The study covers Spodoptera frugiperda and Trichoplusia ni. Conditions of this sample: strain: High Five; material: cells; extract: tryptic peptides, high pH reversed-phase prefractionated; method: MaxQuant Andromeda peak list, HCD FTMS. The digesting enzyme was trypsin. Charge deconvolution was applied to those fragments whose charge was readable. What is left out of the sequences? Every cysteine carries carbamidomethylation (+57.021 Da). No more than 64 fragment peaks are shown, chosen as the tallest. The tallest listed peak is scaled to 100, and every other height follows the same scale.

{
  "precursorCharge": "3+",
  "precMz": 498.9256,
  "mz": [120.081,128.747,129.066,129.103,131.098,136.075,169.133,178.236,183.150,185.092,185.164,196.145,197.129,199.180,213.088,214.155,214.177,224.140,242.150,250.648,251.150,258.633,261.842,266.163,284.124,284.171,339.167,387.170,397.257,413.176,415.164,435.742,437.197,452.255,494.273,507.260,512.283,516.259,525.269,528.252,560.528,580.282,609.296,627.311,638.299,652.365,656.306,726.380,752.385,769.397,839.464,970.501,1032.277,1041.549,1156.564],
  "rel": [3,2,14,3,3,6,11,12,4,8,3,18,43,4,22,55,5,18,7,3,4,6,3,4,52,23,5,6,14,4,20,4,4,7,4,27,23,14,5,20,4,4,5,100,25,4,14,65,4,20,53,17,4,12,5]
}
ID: QIPDAMLVDDLHK (likely, 75%); or QIPDAMLVDDIHK (unlikely, 25%)
The sequence fits with Ile and with Leu.
Neutral mass: 1493.755 Da
Fragment assignments (first sequence):
129.103 → y1-H2O
185.092 → int PD-CO
213.088 → int PD
214.155 → a2
224.140 → b2-H2O
242.150 → b2
251.150 → int LH
266.163 → y2-H2O
284.124 → int PDA
284.171 → y2
397.257 → y3
415.164 → int PDAM
437.197 → b4-NH3
494.273 → y4-H2O
507.260 → b5-H2O
512.283 → y4
525.269 → b5
528.252 → int PDAML
609.296 → y5-H2O
627.311 → y5
638.299 → b6-H2O
656.306 → b6
726.380 → y6
769.397 → b7
839.464 → y7
970.501 → y8
1041.549 → y9
1156.564 → y10